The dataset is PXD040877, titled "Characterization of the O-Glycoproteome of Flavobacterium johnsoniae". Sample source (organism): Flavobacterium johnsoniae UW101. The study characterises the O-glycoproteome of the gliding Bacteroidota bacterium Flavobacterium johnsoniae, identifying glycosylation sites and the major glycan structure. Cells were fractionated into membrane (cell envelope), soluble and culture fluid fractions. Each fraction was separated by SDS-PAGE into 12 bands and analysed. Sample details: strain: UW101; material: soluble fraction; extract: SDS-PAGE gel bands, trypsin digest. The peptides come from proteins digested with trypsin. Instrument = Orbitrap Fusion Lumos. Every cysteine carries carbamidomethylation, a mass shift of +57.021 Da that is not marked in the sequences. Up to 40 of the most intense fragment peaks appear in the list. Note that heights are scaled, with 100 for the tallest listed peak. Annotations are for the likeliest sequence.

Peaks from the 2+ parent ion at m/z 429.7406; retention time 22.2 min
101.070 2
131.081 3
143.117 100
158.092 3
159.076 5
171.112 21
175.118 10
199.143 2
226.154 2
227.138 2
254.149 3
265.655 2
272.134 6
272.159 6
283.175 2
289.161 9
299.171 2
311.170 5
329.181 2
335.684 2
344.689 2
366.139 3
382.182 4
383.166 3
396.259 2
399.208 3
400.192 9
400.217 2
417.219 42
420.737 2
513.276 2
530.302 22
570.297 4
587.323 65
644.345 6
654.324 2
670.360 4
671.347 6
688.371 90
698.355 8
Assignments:
Q immonium 101.07
int. TG-CO 131.08
a2 143.12
y1-NH3 158.09
int. TG 159.08
b2 171.11
y1 175.12
b3-H2O 254.15
y4++ 265.66
y2-NH3 272.13
b3 272.16
y2 289.16
int. GIQ 299.17
b4-H2O 311.17
b4 329.18
y6-H2O++ 335.68
y6++ 344.69
y3-H2O 399.21
y3-NH3 400.19
int. TGIQ 400.22
y3 417.22
precursor-H2O++ 420.74
y4-NH3 513.28
y4 530.30
y5-NH3 570.30
y5 587.32
y6-H2O 670.36
y6-NH3 671.35
y6 688.37
First choice: GITGIQNR (prob. 99%)
Chemical formula: C35H63N13O12
Error: -6.1 ppm
Share of listed intensity explained: 93%
Bonds covered: 6 of 7
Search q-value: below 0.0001
Precursor neutral mass: 857.467 Da
Order not fixed by the main ion series: G1-I2